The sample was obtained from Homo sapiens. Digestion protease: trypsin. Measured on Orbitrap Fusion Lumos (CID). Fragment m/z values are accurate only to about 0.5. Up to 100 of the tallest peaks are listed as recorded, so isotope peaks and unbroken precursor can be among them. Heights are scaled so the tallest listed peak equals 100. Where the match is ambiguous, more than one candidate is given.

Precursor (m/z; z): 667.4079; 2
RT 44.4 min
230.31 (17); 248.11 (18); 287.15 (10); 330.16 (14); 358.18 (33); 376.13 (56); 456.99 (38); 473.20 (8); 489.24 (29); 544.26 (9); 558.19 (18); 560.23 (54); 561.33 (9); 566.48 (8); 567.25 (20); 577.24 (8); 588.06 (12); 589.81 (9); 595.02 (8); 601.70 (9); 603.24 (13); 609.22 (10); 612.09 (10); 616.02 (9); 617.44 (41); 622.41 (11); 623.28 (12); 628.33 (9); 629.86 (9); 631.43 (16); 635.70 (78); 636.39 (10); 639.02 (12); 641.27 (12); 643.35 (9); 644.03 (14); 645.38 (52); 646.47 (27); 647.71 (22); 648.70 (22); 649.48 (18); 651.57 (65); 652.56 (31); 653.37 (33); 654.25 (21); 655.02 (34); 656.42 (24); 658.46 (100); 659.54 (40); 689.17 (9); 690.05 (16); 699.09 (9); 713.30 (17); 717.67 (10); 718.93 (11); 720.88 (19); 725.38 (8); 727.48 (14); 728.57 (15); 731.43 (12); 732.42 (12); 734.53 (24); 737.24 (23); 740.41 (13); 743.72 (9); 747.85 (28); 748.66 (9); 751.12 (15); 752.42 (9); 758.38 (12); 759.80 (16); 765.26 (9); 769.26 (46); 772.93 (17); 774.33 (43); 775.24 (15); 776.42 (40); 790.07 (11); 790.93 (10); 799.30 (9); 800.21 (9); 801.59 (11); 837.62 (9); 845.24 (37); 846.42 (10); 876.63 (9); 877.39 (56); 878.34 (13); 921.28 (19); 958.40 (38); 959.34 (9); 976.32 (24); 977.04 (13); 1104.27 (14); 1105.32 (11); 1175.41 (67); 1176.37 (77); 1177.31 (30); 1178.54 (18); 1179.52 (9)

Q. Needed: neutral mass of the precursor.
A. 1332.801 Da, found by subtracting 1.00728 from the m/z and multiplying the difference by 2.

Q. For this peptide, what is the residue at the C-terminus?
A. K, that is, lysine.

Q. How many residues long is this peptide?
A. Number of residues: 9.

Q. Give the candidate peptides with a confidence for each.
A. [+229.1629]-GAVTSEALK[+229.1629]
P(correct): 0.99

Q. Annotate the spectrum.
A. y1 376.13, y2 489.24, y3 560.23, y5 776.42, y6 877.39, y7 976.32, b1 287.15, b4 558.19, b5 645.38, b6 774.33, b7 845.24, b8 958.40, y5-H2O 758.38, a2 330.16, b2 or y1-H2O 358.18, precursor-H2O^2 658.46, y3 13C 561.33, b5 13C 646.47, b6 13C 775.24, b7 13C 846.42, y6 13C 878.34, b8 13C 959.34

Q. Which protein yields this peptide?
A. Large ribosomal subunit protein mL54 (MRPL54, Q6P161), residues 49 to 57.

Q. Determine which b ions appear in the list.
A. b1, b4, b5, b6, b7 and b8.